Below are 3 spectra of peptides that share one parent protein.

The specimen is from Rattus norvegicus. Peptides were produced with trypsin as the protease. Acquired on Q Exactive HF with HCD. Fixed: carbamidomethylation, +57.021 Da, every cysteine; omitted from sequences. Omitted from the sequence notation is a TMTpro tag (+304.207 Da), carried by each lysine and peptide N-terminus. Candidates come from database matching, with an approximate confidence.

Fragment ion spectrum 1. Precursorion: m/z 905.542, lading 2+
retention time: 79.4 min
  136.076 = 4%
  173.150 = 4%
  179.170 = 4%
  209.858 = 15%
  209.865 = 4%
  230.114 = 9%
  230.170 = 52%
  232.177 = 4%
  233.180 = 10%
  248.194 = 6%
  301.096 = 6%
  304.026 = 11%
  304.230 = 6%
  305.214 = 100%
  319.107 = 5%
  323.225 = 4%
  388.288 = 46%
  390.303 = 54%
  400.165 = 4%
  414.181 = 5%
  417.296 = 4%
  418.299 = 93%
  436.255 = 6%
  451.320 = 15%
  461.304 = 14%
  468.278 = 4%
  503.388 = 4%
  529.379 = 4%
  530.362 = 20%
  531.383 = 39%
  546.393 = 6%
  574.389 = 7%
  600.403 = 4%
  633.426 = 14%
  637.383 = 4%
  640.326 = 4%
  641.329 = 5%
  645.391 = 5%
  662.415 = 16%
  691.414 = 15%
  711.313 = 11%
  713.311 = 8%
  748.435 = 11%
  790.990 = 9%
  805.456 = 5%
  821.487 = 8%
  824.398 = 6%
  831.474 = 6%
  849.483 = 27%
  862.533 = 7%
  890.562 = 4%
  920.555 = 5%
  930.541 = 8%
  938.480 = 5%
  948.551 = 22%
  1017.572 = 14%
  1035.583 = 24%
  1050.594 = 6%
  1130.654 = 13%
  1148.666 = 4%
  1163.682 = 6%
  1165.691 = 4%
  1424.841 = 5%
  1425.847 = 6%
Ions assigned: intact tag 305.214; b1 418.299; a1 390.303; b2 531.383; b5 849.483; b7 1035.583; b6 948.551; KP internal 530.362; y3 662.415; b3 691.414; b7-H2O 1017.572; SIK internal 633.426; b8-H2O 1130.654; b4 748.435; y2 230.114; b9 2+ 790.990; b6-H2O 930.541; a5 821.487; y5 862.533; b5-H2O 831.474; CGT-H2O internal 301.096; IK internal 546.393; y3-NH3 645.391; CGT internal 319.107; a6 920.555; b8 1148.666; a2 503.388
Shortlist:
  ILCGTVSIKPN (99%)

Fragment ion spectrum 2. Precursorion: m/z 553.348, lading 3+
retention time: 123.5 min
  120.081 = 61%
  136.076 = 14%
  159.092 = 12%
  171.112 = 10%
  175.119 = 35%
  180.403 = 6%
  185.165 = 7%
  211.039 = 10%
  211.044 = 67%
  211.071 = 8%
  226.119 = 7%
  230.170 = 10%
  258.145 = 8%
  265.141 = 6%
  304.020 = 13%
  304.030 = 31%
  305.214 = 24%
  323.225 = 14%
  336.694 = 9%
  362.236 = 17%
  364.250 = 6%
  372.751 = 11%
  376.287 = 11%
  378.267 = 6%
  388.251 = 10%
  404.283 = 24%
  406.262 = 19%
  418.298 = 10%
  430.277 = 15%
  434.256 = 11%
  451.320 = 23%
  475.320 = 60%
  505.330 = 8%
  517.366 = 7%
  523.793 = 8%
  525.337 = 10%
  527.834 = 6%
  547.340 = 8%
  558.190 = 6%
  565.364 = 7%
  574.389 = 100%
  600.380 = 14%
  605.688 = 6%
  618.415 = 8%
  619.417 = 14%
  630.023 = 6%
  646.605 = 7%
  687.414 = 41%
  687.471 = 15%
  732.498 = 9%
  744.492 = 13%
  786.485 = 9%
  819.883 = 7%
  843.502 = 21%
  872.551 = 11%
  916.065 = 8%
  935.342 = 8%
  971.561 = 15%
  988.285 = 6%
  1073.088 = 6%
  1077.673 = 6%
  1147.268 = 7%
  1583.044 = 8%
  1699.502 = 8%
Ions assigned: b3 574.389; b2 475.320; y7 687.414; y1 175.119; b1 404.283; intact tag 305.214; y9 843.502; y11 971.561; b4 687.471; y4 430.277; y6 600.380; b5 744.492; a1 376.287; b7 872.551; y8 786.485; precursor-H2O 3+ 547.340; SGL internal 258.145
Shortlist:
  VAVIGAGVSGLAAIR (98%)

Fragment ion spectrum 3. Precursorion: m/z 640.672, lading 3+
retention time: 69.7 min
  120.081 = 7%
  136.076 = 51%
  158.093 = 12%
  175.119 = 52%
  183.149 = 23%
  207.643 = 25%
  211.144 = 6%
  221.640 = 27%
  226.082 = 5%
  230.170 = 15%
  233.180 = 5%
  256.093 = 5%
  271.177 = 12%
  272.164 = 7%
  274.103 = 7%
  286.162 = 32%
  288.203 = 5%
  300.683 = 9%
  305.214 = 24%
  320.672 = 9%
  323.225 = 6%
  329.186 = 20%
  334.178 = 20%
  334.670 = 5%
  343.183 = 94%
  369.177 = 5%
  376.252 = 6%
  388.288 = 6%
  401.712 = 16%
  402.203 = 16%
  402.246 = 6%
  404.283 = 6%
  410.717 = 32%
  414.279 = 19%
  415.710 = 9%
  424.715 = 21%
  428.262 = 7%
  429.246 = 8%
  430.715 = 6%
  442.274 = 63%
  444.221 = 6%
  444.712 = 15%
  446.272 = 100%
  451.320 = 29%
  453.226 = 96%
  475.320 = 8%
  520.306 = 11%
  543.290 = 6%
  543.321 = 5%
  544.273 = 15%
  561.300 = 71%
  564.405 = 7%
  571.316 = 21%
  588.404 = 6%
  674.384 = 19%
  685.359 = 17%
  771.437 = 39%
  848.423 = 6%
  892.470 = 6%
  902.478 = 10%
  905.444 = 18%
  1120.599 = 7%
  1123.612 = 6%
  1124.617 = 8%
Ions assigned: y4 446.272; b5 2+ 453.226; b3 2+ 343.183; y5 561.300; b1 442.274; y1 175.119; imm Y 136.076; y7 771.437; b2 2+ 286.162; b1 2+ 221.640; intact tag 305.214; PL-CO internal 183.149; b4 2+ 424.715; b2 571.316; y6-NH3 2+ 329.186; b3-H2O 2+ 334.178; a1 414.279; y6 674.384; b5 905.444; b3 685.359; b5-NH3 2+ 444.712; y5-NH3 544.273; y2-NH3 271.177; y1-NH3 158.093; y8 902.478; b4-H2O 2+ 415.710; y4-NH3 429.246; y4-H2O 428.262; N[Deamidated]GT internal 274.103; PL internal 211.144; y5-H2O 543.290; b4 848.423; b5-H2O 2+ 444.221; a2 543.321; b3-NH3 2+ 334.670; y2 288.203; N[Deamidated]GT-H2O internal 256.093
Shortlist:
  HENYGLMPLN[Deamidated]GTLR (99%)

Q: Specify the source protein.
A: Flavin-containing monooxygenase 3 (Fmo3, Q9EQ76).

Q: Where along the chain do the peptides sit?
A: VAVIGAGVSGLAAIR (5-19), HENYGLMPLNGTLR (266-279), ILCGTVSIKPN (292-302).

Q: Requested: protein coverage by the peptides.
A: In residues: 40 of 531, or 8%.